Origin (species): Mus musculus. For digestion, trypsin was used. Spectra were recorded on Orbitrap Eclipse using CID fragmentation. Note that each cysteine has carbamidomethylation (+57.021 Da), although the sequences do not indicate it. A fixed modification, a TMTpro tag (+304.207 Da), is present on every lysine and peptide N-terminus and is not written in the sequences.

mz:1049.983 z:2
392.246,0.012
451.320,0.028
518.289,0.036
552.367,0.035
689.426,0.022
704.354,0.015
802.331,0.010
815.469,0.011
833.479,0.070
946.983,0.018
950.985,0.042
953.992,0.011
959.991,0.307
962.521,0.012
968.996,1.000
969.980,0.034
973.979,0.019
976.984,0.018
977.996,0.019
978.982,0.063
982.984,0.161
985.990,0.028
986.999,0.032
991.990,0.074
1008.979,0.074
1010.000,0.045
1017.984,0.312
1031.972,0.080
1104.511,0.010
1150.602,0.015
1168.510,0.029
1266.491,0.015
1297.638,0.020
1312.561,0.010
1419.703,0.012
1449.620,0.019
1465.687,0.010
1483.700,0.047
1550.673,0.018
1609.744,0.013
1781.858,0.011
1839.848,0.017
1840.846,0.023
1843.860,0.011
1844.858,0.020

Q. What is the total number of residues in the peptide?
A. 14 residues.

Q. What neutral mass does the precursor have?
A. (m/z − 1.00728) × 2 = 2097.951 Da.

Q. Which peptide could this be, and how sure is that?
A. SGS(ph)GEM(ox)TSEGSHTK (95%)

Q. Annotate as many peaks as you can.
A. 1017.984 is parent-64^2, 833.479 is y5, 1483.700 is y11, 518.289 is b3-98, 552.367 is y2, 1168.510 is b9-98, 451.320 is y1, 689.426 is y3, 1297.638 is y9, 1449.620 is b12-98, 1550.673 is b13-98, 704.354 is b5-98, 1266.491 is b9, 1150.602 is y8, 1609.744 is y13-98, 1419.703 is y11-64, 962.521 is y6, 392.246 is b1, 815.469 is y5-18, 1312.561 is b11-98, 802.331 is b5, 1465.687 is y11-18